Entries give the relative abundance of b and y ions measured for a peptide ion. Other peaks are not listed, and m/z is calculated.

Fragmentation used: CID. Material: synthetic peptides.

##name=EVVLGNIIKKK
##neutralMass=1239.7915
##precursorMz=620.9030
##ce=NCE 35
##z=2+
229.118; 61 [b2+],
275.208; 33 [y2+],
315.239; 1 [y5++],
328.187; 59 [b3+],
372.261; 1 [y6++],
400.771; 9 [y7++],
403.303; 43 [y3+],
441.271; 11 [b4+],
457.313; 54 [y8++],
498.292; 70 [b5+],
506.848; 230 [y9++],
516.387; 37 [y4+],
547.850; 59 [b10++],
612.335; 1000 [b6+],
629.471; 14 [y5+],
725.419; 33 [b7+],
743.514; 37 [y6+],
800.535; 266 [y7+],
838.503; 27 [b8+],
913.619; 166 [y8+],
966.598; 13 [b9+],
1012.688; 79 [y9+],
1094.693; 104 [b10+],
1111.756; 2 [y10+]
END

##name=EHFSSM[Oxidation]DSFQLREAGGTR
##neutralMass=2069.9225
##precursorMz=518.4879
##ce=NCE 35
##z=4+
167.098; 5 [y3++],
175.119; 46 [y1+],
195.608; 10 [y4++],
231.127; 20 [y5++],
249.468; 39 [y7+++],
251.108; 31 [b4++],
267.109; 20 [b2+],
276.167; 74 [y2+],
287.163; 21 [y8+++],
294.624; 19 [b5++],
295.648; 7 [y6++],
333.188; 80 [y3+],
368.142; 123 [b6++],
373.699; 122 [y7++],
378.872; 60 [y10+++],
390.210; 398 [y4+],
407.883; 35 [y11+++],
414.177; 133 [b3+],
425.655; 111 [b7++],
430.241; 292 [y8++],
446.225; 136 [y12+++],
461.247; 186 [y5+],
469.171; 1000 [b8++],
494.270; 788 [y9++],
494.554; 788 [b12+++],
495.237; 349 [y13+++],
501.209; 338 [b4+],
537.568; 109 [b13+++],
542.706; 121 [b9++],
553.258; 30 [y15+++],
561.247; 239 [b14+++],
567.804; 505 [y10++],
580.255; 36 [b15+++],
588.241; 76 [b5+],
590.289; 96 [y6+],
599.262; 51 [b16+++],
602.281; 86 [y16+++],
606.735; 126 [b10++],
611.320; 217 [y11++],
632.944; 35 [b17+++],
647.967; 25 [y17+++],
663.277; 90 [b11++],
668.834; 602 [y12++],
735.277; 75 [b6+],
742.352; 49 [y13++],
746.390; 7 [y7+],
785.868; 20 [y14++],
841.367; 47 [b14++],
850.304; 43 [b7+],
859.474; 10 [y8+],
898.389; 4 [b16++],
937.336; 49 [b8+],
1084.404; 11 [b9+],
1134.601; 2 [y10+]
END

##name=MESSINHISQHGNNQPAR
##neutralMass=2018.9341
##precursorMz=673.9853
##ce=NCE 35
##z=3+
236.137; 6 [y4++],
246.156; 6 [y2+],
261.090; 88 [b2+],
293.159; 6 [y5++],
343.209; 82 [y3+],
348.122; 29 [b3+],
350.180; 12 [y6++],
400.174; 17 [b7++],
435.154; 7 [b4+],
447.220; 143 [y8++],
471.267; 49 [y4+],
500.232; 36 [b9++],
511.250; 40 [y9++],
548.238; 39 [b5+],
554.766; 173 [y10++],
564.261; 45 [b10++],
585.310; 55 [y5+],
611.308; 145 [y11++],
632.791; 135 [b11++],
661.301; 28 [b12++],
662.281; 311 [b6+],
679.837; 8 [y12++],
699.353; 85 [y6+],
718.323; 43 [b13++],
736.859; 166 [y13++],
756.375; 227 [y7+],
775.344; 42 [b14++],
799.340; 45 [b7+],
836.917; 232 [y15++],
839.374; 35 [b15++],
880.433; 1000 [y16++],
887.900; 20 [b16++],
893.434; 60 [y8+],
912.424; 64 [b8+],
923.418; 43 [b17++],
944.954; 131 [y17++],
999.456; 31 [b9+],
1021.492; 22 [y9+],
1108.524; 38 [y10+],
1127.515; 42 [b10+],
1221.608; 10 [y11+],
1264.574; 4 [b11+],
1585.794; 1 [y14+]
END

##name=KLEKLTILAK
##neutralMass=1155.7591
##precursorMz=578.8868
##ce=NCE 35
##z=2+
218.150; 191 [y2+],
242.186; 112 [b2+],
273.186; 3 [y5++],
306.708; 3 [b5++],
331.234; 154 [y3+],
357.231; 6 [b6++],
371.229; 162 [b3+],
393.776; 76 [y7++],
413.773; 35 [b7++],
444.318; 96 [y4+],
458.297; 26 [y8++],
470.315; 54 [b8++],
499.324; 176 [b4+],
505.834; 124 [b9++],
514.839; 1000 [y9++],
545.366; 309 [y5+],
612.408; 107 [b5+],
658.450; 391 [y6+],
713.456; 65 [b6+],
786.545; 448 [y7+],
826.540; 179 [b7+],
915.587; 820 [y8+],
939.624; 404 [b8+],
1010.661; 524 [b9+],
1028.671; 742 [y9+]
END

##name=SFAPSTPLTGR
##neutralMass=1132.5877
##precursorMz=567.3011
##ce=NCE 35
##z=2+
175.119; 1 [y1+],
232.140; 9 [y2+],
235.108; 239 [b2+],
272.166; 7 [y5++],
306.145; 293 [b3+],
322.690; 3 [y6++],
333.188; 11 [y3+],
366.206; 1 [y7++],
403.198; 14 [b4+],
414.732; 1000 [y8++],
446.272; 3 [y4+],
450.251; 546 [y9++],
490.230; 14 [b5+],
523.785; 4 [y10++],
543.325; 196 [y5+],
591.277; 77 [b6+],
644.373; 42 [y6+],
688.330; 1 [b7+],
731.405; 43 [y7+],
801.414; 7 [b8+],
828.457; 843 [y8+],
899.495; 185 [y9+],
902.462; 10 [b9+],
959.483; 2 [b10+]
END

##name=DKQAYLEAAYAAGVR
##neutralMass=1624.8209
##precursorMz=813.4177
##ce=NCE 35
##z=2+
244.129; 39 [b2+],
274.187; 12 [y2+],
331.209; 82 [y3+],
354.195; 60 [y7++],
372.188; 93 [b3+],
402.246; 135 [y4+],
424.711; 6 [b7++],
443.225; 112 [b4+],
454.235; 8 [y9++],
460.230; 21 [b8++],
473.283; 227 [y5+],
577.280; 10 [b10++],
592.309; 10 [y11++],
606.288; 264 [b5+],
627.828; 16 [y12++],
636.346; 474 [y6+],
648.317; 29 [b12++],
691.857; 73 [y13++],
707.383; 450 [y7+],
719.372; 318 [b6+],
726.362; 22 [b14++],
755.904; 547 [y14++],
778.421; 684 [y8+],
848.415; 217 [b7+],
907.463; 915 [y9+],
919.452; 220 [b8+],
990.489; 256 [b9+],
1020.547; 1000 [y10+],
1153.552; 168 [b10+],
1183.611; 684 [y11+],
1224.589; 128 [b11+],
1254.648; 580 [y12+],
1295.627; 109 [b12+],
1352.648; 22 [b13+],
1382.706; 253 [y13+],
1451.717; 73 [b14+],
1510.801; 1 [y14+]
END

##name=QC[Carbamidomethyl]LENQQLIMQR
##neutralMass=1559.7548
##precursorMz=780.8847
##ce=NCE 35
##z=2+
289.096; 24 [b2+],
303.178; 109 [y2+],
402.181; 41 [b3+],
434.218; 1000 [y3+],
531.223; 62 [b4+],
547.302; 518 [y4+],
580.298; 43 [y9++],
636.840; 56 [y10++],
645.266; 55 [b5+],
660.386; 223 [y5+],
788.445; 167 [y6+],
901.383; 32 [b7+],
916.503; 126 [y7+],
1014.467; 80 [b8+],
1030.546; 237 [y8+],
1127.551; 203 [b9+],
1159.589; 143 [y9+],
1258.592; 45 [b10+],
1272.673; 137 [y10+],
1386.650; 53 [b11+]
END

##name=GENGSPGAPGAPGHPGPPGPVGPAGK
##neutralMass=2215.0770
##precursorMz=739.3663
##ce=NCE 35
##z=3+
215.126; 1 [y5++],
275.171; 1 [y3+],
301.114; 43 [b3+],
313.187; 22 [y7++],
358.136; 28 [b4+],
372.224; 12 [y4+],
390.224; 5 [y9++],
429.246; 91 [y5+],
438.751; 121 [y10++],
445.168; 390 [b5+],
467.261; 36 [y11++],
515.788; 339 [y12++],
528.314; 5 [y6+],
542.221; 22 [b6+],
584.317; 23 [y13++],
593.765; 31 [b14++],
599.242; 20 [b7+],
612.828; 19 [y14++],
625.367; 34 [y7+],
642.292; 21 [b15++],
661.354; 1000 [y15++],
670.279; 610 [b8+],
682.388; 15 [y8+],
696.873; 89 [y16++],
719.329; 9 [b17++],
725.383; 78 [y17++],
767.332; 5 [b9+],
767.855; 5 [b18++],
779.441; 19 [y9+],
796.366; 4 [b19++],
809.428; 286 [y19++],
824.353; 20 [b10+],
837.939; 439 [y20++],
876.494; 51 [y10+],
895.390; 148 [b11+],
933.515; 22 [y11+],
992.443; 5 [b12+],
1006.982; 43 [b24++],
1030.568; 253 [y12+],
1035.493; 11 [b25++],
1049.465; 7 [b13+],
1167.627; 3 [y13+],
1186.524; 122 [b14+],
1224.648; 2 [y14+],
1321.701; 33 [y15+],
1340.598; 2 [b16+],
1392.738; 2 [y16+],
1546.812; 2 [y18+]
END

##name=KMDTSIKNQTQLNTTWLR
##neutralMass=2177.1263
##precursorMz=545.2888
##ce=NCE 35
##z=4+
175.119; 194 [y1+],
188.088; 4 [b3++],
237.645; 36 [y3++],
260.143; 18 [b2+],
268.814; 26 [b7+++],
282.128; 28 [b5++],
288.169; 297 [y4++],
288.203; 297 [y2+],
375.170; 159 [b3+],
383.197; 213 [b10+++],
395.714; 99 [y6++],
425.884; 200 [b11+++],
452.256; 193 [y7++],
459.739; 67 [b8++],
463.578; 385 [b12+++],
474.282; 522 [y3+],
476.217; 117 [b4+],
501.593; 350 [b13+++],
501.607; 350 [y12+++],
516.285; 283 [y8++],
523.769; 404 [b9++],
535.275; 420 [b14+++],
539.302; 437 [y13+++],
563.249; 455 [b5+],
566.809; 49 [y9++],
568.313; 171 [y14+++],
568.958; 171 [b15+++],
574.292; 250 [b10++],
575.330; 296 [y4+],
601.995; 140 [y15+++],
638.322; 1000 [b11++],
640.338; 187 [y16+++],
668.679; 229 [b17+++],
676.333; 349 [b6+],
676.378; 349 [y5+],
684.018; 597 [y17+++],
694.864; 272 [b12++],
751.885; 280 [b13++],
751.907; 280 [y12++],
790.421; 135 [y6+],
802.409; 148 [b14++],
804.428; 65 [b7+],
808.449; 40 [y13++],
851.965; 7 [y14++],
852.933; 18 [b15++],
902.489; 31 [y15++],
903.505; 61 [y7+],
918.471; 23 [b8+],
1002.515; 3 [b17++],
1025.523; 18 [y17++],
1031.563; 7 [y8+],
1046.530; 3 [b9+],
1132.611; 3 [y9+],
1147.578; 16 [b10+],
1374.712; 4 [y11+]
END